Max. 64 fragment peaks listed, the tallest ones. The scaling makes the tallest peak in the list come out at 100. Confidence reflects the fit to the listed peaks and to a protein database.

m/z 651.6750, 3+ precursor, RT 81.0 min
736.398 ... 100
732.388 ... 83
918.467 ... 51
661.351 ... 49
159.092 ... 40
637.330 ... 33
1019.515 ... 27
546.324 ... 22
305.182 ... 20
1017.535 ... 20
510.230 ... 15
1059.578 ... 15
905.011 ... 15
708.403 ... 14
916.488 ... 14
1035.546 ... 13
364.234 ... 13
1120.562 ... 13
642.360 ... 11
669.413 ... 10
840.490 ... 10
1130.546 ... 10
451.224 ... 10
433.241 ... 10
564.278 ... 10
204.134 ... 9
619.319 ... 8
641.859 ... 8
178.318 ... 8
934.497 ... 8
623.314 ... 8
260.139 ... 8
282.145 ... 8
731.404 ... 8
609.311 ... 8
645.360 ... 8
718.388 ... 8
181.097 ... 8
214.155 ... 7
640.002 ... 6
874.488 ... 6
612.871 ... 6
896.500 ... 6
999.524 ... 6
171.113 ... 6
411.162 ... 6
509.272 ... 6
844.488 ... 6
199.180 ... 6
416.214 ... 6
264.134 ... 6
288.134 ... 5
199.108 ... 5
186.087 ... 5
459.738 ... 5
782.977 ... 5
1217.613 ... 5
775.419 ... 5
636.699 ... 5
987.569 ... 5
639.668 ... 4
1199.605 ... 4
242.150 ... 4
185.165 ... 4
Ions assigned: y2+ 204.134, y3+ 305.182, y4+ 433.241, y5+ 546.324, y6+ 661.351, y7+ 732.388, y8+ 918.467, y8++ 459.738, y9+ 1019.515, y10+ 1120.562, y11+ 1217.613, y11++ 609.311, b3+ 364.234, b6+ 637.330, b7+ 736.398, b9+ 934.497, b10+ 1035.546, y4-NH3+ 416.214, y8-NH3++ 451.224, y11-H2O+ 1199.605, b6-H2O+ 619.319, b7-H2O+ 718.388, b9-H2O+ 916.488, b10-H2O+ 1017.535, b10-H2O++ 509.272, a2+ 199.180, a7+ 708.403, int(PT-CO) 171.113, int(PT-H2O) 181.097, int(PT) 199.108, int(LQ-CO) 214.155, int(LQ) 242.150, int(TW-CO) 260.139, int(TW) 288.134, int(HGSE) 411.162, W immonium 159.092
Peptide candidates:
  LLHGSEVPTTWADLQTGK (confidence 99%)
Intensity explained: 75%
Backbone bonds with an ion: 12 of 17

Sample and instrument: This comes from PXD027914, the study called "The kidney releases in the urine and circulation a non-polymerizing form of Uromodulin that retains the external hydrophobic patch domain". The study asks whether a non-polymerizing form of uromodulin that keeps the external hydrophobic patch (THP+EHP) exists in urine and serum. Uromodulin was immunoprecipitated from human urine (after removing polymerizing THP) or from serum and digested with trypsin or chymotrypsin to map its C terminus by LC-MS/MS with different fragmentation modes. Sample details: organism: Homo sapiens; method: Orbitrap Fusion Lumos, trypsin digest, EThcD. The digestion used trypsin. Fragmented by HCD.